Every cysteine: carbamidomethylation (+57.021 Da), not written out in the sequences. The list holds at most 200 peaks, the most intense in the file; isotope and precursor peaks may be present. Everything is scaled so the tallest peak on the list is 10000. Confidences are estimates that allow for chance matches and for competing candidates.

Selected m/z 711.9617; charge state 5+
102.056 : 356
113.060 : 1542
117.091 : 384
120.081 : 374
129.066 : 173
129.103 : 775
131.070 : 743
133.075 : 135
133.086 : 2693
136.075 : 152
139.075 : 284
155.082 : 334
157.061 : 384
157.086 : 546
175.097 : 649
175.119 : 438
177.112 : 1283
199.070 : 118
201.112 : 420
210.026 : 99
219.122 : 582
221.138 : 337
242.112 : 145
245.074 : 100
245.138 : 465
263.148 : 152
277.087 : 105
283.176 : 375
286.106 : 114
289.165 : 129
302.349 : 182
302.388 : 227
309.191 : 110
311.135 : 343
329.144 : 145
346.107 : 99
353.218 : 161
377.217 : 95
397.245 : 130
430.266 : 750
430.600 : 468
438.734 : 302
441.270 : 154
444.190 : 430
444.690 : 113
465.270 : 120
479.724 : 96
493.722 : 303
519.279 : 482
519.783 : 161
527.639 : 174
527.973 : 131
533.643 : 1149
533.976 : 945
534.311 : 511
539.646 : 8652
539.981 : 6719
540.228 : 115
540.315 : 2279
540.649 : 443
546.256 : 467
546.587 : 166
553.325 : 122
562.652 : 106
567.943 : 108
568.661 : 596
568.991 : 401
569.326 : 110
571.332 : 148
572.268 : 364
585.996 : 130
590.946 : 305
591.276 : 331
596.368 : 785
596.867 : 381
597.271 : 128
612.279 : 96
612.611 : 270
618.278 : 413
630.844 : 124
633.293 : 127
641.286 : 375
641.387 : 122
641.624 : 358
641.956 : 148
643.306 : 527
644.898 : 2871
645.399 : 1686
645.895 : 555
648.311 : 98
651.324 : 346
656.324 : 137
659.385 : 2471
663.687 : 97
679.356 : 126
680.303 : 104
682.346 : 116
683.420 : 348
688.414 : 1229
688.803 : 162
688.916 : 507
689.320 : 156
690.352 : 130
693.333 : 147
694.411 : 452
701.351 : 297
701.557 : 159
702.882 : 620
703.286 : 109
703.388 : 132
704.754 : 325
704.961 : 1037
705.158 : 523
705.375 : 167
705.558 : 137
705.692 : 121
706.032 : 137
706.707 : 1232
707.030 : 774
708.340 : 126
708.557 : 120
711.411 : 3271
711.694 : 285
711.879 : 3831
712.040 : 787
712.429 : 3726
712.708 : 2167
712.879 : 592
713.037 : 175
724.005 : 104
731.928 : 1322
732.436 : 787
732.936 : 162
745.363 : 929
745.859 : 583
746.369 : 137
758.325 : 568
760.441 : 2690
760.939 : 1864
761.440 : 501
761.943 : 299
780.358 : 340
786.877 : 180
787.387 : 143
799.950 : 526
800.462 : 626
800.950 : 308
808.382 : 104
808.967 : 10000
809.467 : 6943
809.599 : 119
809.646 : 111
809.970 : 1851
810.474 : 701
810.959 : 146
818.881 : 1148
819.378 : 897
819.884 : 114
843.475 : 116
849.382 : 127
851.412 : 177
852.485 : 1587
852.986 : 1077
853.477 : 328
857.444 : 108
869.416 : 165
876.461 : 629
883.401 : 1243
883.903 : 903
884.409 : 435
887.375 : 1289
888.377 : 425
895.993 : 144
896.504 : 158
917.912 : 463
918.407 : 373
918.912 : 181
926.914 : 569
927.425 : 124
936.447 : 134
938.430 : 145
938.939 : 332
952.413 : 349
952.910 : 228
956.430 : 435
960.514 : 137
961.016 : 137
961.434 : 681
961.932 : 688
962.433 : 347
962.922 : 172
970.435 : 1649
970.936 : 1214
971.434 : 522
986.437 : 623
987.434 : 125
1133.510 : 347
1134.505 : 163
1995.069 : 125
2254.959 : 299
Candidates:
1. KNEEAADEVFKDIM(ox)ESSPGSSPPNLTPKPLRR (prob. 99%)
Elemental formula: C152H247N43O53S; Error: +1.3 ppm; Matched intensity: 61%; Bond coverage: 17 of 31; Source protein: Tyrosine-protein kinase ABL1 (ABL1, P00519); Taxon: Homo sapiens; Neutral mass: 3554.772 Da
Peak identities: 808.967 y15^2+; 539.646 y15^3+; 809.467 y15^2+ M+1; 539.981 y15^3+ M+1; 644.898 y11^2+; 760.441 y14^2+; 540.315 y15^3+ M+2; 760.939 y14^2+ M+1; 809.970 y15^2+ M+2; 645.399 y11^2+ M+1; 970.435 b17^2+; 852.485 y16^2+; 731.928 y13^2+; 887.375 b8; 883.401 b15^2+; 688.414 y12^2+; 970.936 b17^2+ M+1; 818.881 b14^2+; 852.986 y16^2+ M+1; 745.363 b13^2+; 883.903 b15^2+ M+1; 819.378 b14^2+ M+1; 732.436 y13^2+ M+1; 596.368 y10^2+; 430.266 y11^3+; 810.474 y15^2+ M+3; 961.932 b17-H2O^2+ M+1; 961.434 b17-H2O^2+; 800.462 y15-NH3^2+; 986.437 b9; 568.661 y16^3+; 745.859 b13^2+ M+1; 926.914 b16^2+; 758.325 b7; 645.895 y11^2+ M+2; 643.306 b6; 799.950 y15-H2O^2+; 971.434 b17^2+ M+2; 688.916 y12^2+ M+1; 761.440 y14^2+ M+2; 430.600 y11^3+ M+1; 546.256 b14^3+; 917.912 b16-H2O^2+; 540.649 y15^3+ M+3; 175.119 y1; 884.409 b15^2+ M+2; 444.190 b8^2+; 888.377 b8 M+1; 618.278 b16^3+; 568.991 y16^3+ M+1; 596.867 y10^2+ M+1; 120.081 immonium F; 918.407 b16-H2O^2+ M+1; 572.268 b5; 102.056 immonium E; 962.433 b17-H2O^2+ M+2; 1133.510 b10; 155.082 PG internal; 493.722 b9^2+; 761.943 y14^2+ M+3; 918.912 b16-H2O^2+ M+2; 546.587 b14^3+ M+1; 1134.505 b10 M+1; 732.936 y13^2+ M+2; 242.112 b4-H2O^2+; 329.144 SSPG internal; 895.993 y17^2+; 961.016 y18^2+ M+1; 960.514 y18^2+; 987.434 b9 M+1; 708.557 precursor-NH3^5+; 843.475 y16-H2O^2+; 819.884 b14^2+ M+2; 444.690 b8^2+ M+1; 569.326 y16^3+ M+2; 857.444 y23^3+; 277.087 M(ox)E internal; 680.303 b12-NH3^2+

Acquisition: The sample comes from Homo sapiens. Recorded for this sample: material: cultured breast cancer cells. enzyme=trypsin. Method used for fragmentation: HCD.